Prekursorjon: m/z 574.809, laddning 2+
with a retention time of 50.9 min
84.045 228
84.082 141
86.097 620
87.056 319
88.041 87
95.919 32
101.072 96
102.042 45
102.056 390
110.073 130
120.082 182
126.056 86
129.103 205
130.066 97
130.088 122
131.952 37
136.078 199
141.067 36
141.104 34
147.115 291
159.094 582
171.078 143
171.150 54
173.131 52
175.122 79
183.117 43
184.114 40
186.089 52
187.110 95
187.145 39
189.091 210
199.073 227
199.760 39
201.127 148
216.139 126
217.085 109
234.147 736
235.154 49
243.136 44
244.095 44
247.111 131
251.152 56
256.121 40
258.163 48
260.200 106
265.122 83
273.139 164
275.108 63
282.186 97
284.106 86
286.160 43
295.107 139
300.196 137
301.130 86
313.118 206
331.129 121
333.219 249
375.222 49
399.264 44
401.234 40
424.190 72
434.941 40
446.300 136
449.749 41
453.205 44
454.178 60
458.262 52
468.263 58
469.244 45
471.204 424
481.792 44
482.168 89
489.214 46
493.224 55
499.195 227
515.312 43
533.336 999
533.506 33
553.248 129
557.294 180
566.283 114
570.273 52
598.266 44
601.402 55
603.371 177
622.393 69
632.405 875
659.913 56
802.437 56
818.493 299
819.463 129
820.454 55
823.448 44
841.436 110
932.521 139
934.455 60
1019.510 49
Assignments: 147.115 = y1 +K | 234.147 = y2 +S | 333.219 = y3 +V | 446.300 = y4 +L | 533.336 = y5 +S | 632.405 = y6 +V | 818.493 = y7 +W | 932.521 = y8 +N | 217.085 = b2 +ES | 331.129 = b3 +N | 129.103 = y1-H2O | 130.088 = y1-NH3 | 216.139 = y2-H2O | 258.163 = y5-H2O++ | 401.234 = y7-NH3++ | 458.262 = y8-NH3++ | 199.073 = b2-H2O | 313.118 = b3-H2O | 499.195 = b4-H2O | 598.266 = b5-H2O | 102.056 = a1 | 189.091 = a2 | 173.131 = internal SL-CO | 183.117 = internal SL-H2O | 187.110 = internal VS | 201.127 = internal SL | 282.186 = internal VSL-H2O | 286.160 = internal WV | 300.196 = internal VSL | 399.264 = internal VSLV | 84.045 = Imm-E-H2O | 84.082 = Imm-K-NH3 | 86.097 = Imm-L/I | 87.056 = Imm-N | 159.094 = Imm-W
Peptide: ESNWVSLVSK
Confidence in the match: 0.99
Molecular formula: C51H81N13O17
Theoretical neutral mass: 1147.5873 Da
Share of listed intensity explained: 62%
Backbone bonds with an ion: 8 of 9
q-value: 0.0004
From protein: Pre-mRNA-splicing factor SPF27 (BCAS2, O75934)
Residues the ladder does not order: E1-S2

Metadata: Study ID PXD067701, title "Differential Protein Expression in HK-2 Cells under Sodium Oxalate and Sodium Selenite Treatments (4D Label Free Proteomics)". Sample from Homo sapiens. Experimental condition: strain: HK-2; material: cells; treatment: sodium oxalate. Proteolysis: trypsin. Instrument = Q Exactive; fragmentation = HCD.